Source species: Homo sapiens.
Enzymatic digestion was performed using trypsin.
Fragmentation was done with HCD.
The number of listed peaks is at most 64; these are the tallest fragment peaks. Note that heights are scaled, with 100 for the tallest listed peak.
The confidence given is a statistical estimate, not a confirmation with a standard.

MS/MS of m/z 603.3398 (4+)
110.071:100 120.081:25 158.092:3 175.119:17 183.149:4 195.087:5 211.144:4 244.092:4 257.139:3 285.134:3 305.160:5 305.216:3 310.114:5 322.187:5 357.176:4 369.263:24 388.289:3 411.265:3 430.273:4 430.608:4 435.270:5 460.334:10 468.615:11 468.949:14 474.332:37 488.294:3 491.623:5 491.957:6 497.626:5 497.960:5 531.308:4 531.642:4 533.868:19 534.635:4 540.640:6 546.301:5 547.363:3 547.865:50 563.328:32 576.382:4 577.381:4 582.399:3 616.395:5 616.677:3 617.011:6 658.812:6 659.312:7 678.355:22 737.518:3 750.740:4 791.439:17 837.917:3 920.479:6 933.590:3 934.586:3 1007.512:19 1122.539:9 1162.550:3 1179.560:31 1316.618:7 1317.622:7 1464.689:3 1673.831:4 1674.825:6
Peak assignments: y1 +R 175.119, y2 +F 322.187, y3 +L 435.270, y4 +Q 563.328, y5 +D 678.355, y6 +I 791.439, y7 +E 920.479, y8 +S 1007.512, y9 +D 1122.539, y10 +G 1179.560, y11 +H 1316.618, y11(2+) 658.812, y14 +PLF 1673.831, b1 +[TMTpro]-K[TMTpro] 737.518, b1(2+) 369.263, b3(2+) +PL 474.332, b4(2+) +F 547.865, b5(2+) +H 616.395, b5(3+) 411.265, b6(3+) +G 430.273, b7(3+) +D 468.615, b8(3+) +S 497.626, b9(3+) +E 540.640, b11(3+) +ID 616.677, y1-NH3 158.092, y2-NH3 305.160, y4-NH3 546.301, y10-NH3 1162.550, internal PL-CO 183.149, internal HG 195.087, internal PL 211.144, internal DQ 244.092, internal FH-CO 257.139, internal FH 285.134, internal HGD 310.114, internal IDQ 357.176, imm(H) 110.071, imm(F) 120.081, cleaved tag 305.216, b6(3+) 13C 430.608, b7(3+) 13C 468.949, b8(3+) 13C 497.960, b11(3+) 13C 617.011, y11(2+) 13C 659.312, y11 13C 1317.622, y14 13C 1674.825
Call: [TMTpro]-K[TMTpro]PLFHGDSEIDQLFR
Probability correct: 99%
Other contenders: -
Modified residues: a TMTpro tag on the N-terminus and a TMTpro tag on K1
Theoretical neutral mass: 2409.3302 Da
Precursor mass error: -0.0 ppm
Share of listed intensity explained: 86%
Backbone bonds with an ion: 13 of 14
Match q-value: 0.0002
Protein: Cyclin-dependent kinase 1 (CDK1, P06493)
Observed mass: 2409.330 Da